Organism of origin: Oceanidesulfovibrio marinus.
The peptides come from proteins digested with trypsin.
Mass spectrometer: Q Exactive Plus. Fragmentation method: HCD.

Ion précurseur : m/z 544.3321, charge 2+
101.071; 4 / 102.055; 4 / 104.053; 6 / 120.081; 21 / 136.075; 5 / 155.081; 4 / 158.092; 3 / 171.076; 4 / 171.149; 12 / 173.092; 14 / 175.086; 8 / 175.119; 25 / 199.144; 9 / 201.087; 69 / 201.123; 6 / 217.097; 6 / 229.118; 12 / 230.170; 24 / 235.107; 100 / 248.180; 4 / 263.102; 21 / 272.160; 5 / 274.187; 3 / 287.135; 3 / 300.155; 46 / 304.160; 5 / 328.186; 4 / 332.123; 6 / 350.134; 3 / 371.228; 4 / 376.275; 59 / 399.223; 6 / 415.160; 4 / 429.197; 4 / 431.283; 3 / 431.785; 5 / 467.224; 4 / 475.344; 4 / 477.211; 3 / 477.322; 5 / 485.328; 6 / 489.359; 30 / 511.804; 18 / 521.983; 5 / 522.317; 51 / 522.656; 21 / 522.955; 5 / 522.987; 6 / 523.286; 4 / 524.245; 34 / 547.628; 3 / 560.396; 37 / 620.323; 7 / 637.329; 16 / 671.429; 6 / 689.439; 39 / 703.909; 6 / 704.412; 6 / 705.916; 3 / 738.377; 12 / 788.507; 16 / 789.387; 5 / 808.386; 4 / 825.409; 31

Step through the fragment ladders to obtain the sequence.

The precursor m/z of 544.3321 at charge 2+ translates to a neutral mass of 1086.650 Da.

In the y series, reading runs from the C-terminus and begins at water plus a proton (19.018):
y1 376.275: +357.257 = K(+229.16)
y2 489.359: +113.084 = L/I
y3 560.396: +71.037 = A
y4 689.439: +129.043 = E
y5 788.507: +99.068 = V
From the end of the y ladder to the whole peptide (MH+): 299.15 = a gap that could be L/I + W

b ladder, read from the N-terminal end, beginning with a proton (1.007):
b2 201.087: +200.080 = a gap that could be A + E
b3 300.155: +99.068 = V
b4 399.223: +99.068 = V

These singly charged ions give only part of the sequence: [200.080 Da]VVEALK(+229.16). Each L may be isoleucine.

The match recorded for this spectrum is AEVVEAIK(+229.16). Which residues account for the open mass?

Gap 200.080 -> AE (200.080)
The peptide's calculated mass is 1086.649 Da.

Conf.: 0.99
Peak assignments: 376.275 [y1]; 489.359 [y2]; 560.396 [y3]; 689.439 [y4]; 788.507 [y5]; 201.087 [b2]; 300.155 [b3]; 399.223 [b4]; 671.429 [y4-H2O]; 173.092 [a2]; 272.160 [a3]; 371.228 [a4]; 328.186 [internal EVV]; 102.055 [imm. E]; 230.170 [intact tag]